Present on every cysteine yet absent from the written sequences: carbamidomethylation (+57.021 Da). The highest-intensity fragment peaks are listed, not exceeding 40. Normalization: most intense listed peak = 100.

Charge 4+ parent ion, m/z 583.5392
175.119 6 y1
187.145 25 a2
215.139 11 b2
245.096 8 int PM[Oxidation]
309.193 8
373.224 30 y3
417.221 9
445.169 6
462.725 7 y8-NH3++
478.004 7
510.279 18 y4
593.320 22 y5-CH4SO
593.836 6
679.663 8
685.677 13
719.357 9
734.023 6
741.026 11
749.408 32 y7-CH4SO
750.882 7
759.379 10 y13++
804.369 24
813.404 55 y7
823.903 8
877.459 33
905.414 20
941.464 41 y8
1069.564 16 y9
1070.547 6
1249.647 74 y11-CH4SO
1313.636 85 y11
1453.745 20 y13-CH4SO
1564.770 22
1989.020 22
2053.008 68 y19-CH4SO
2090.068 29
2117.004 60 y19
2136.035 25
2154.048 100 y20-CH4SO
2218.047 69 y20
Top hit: ITGGNDKQGFPM[Oxidation]KQGVM[Oxidation]HPTR (confidence 99%)
Modified residues: oxidation on M12 and oxidation on M17; Chemical formula: C98H159N31O31S2; Theoretical neutral mass: 2330.1260 Da; Precursor mass error: +0.7 ppm; Matched intensity: 73%; Cleavages seen: 10 of 20; Protein match: Small ribosomal subunit protein eS6 (RPS6A, A0A1D8PL99); Protein positions: 52-72; Organism: Candida albicans; Neutral mass: 2330.128 Da; Order not shown by the fragments: G3-Q8, G9-F10, P11-M12, G15-M17, P19-T20

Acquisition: Sample origin: Candida albicans. Cleavage enzyme: trypsin. Mass spectrometer used: Q Exactive.